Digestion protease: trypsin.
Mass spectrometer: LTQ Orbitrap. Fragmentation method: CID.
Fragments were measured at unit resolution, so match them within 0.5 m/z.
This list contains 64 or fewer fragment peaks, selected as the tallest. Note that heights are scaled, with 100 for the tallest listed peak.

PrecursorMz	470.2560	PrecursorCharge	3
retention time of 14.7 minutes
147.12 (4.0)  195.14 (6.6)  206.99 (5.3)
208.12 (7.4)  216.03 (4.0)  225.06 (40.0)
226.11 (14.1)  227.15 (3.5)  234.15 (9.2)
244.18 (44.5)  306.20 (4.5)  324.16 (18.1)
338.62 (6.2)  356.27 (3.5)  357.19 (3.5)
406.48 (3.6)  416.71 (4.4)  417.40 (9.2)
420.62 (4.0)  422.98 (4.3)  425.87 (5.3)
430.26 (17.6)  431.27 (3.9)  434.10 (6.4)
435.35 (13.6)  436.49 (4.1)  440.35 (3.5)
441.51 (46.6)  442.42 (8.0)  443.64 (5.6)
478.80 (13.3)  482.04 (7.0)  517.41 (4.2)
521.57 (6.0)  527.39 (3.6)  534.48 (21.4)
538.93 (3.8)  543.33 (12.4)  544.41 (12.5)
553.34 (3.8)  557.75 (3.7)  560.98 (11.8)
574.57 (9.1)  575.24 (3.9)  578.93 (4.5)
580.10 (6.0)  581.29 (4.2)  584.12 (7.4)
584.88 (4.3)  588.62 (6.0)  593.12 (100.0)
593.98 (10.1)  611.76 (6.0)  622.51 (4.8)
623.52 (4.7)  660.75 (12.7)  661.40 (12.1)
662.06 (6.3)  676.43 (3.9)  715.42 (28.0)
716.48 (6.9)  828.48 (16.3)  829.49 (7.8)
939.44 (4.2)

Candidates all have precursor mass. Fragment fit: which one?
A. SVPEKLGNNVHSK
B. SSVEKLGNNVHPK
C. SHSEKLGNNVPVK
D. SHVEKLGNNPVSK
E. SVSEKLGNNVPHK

The answer is D.

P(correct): 99%
Fragment ions: 147.12 y1 | 225.06 b2 | 234.15 y2 | 306.20 b3-H2O | 324.16 b3 | 430.26 y4 | 431.27 y4 isotope | 435.35 y12-H2O³⁺ or b4-H2O | 441.51 y12³⁺ | 478.80 y9²⁺ | 534.48 y10-H2O²⁺ | 538.93 b10²⁺ | 543.33 y10²⁺ | 544.41 y5 | 553.34 a5 | 593.12 y11²⁺ | 661.40 y12²⁺ | 676.43 b6-H2O | 715.42 y7 | 716.48 y7 isotope | 828.48 y8 | 829.49 y8 isotope